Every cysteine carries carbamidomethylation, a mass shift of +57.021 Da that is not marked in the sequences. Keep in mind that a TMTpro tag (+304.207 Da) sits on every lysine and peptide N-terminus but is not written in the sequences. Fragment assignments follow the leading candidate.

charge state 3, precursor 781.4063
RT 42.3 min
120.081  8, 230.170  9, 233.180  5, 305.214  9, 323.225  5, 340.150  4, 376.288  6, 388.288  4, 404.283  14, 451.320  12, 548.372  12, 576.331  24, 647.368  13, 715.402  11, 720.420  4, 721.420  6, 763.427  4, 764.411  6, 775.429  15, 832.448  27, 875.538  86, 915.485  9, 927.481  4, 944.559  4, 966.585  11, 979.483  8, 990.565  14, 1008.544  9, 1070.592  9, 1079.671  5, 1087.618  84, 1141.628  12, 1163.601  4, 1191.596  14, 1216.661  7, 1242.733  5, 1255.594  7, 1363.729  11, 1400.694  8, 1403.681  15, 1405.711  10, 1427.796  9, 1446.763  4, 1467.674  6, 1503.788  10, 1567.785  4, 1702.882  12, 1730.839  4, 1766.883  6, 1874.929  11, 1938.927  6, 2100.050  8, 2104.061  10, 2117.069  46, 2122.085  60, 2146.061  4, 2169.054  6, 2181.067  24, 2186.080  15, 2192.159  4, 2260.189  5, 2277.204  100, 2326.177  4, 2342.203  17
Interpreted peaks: 451.320 -> y(1) | 548.372 -> y(2) | 875.538 -> y(6) | 990.565 -> y(7) | 1087.618 -> y(8) | 1216.661 -> y(9) | 1363.729 -> y(10) | 1567.785 -> y(12) | 1766.883 -> y(14) | 1938.927 -> y(16) | 404.283 -> b(1) | 576.331 -> b(3) | 647.368 -> b(4) | 775.429 -> b(5) | 832.448 -> b(6) | 979.483 -> b(7) | 1255.594 -> b(9) | 1467.674 -> b(11) | 1070.592 -> y(8)-NH3 | 1446.763 -> y(11)-CH4SO | 1503.788 -> y(12)-CH4SO | 1702.882 -> y(14)-CH4SO | 1874.929 -> y(16)-CH4SO | 915.485 -> b(7)-CH4SO | 1191.596 -> b(9)-CH4SO | 1403.681 -> b(11)-CH4SO | 1730.839 -> b(15)-CH4SO | 376.288 -> a(1) | 2342.203 -> prec | 120.081 -> immonium F | 305.214 -> cleaved tag
Sequence: VGDAQGM(ox)FEPDGGGRPK
Reliability: very strong
Alternatives: none found
Modifications: oxidation on M7 | Theoretical neutral mass: 2341.1982 Da | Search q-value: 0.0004 | From protein: Sodium/calcium exchanger 2 (Slc8a2, P48768) | Residues: 487-503 | Order not shown by the fragments: G2-D3, G12-R15

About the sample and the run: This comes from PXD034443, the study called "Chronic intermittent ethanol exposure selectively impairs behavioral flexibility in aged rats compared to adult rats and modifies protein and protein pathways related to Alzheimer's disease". Sample organism: Rattus norvegicus. Peptides were generated by digestion with trypsin. The peptides were measured on Q Exactive HF.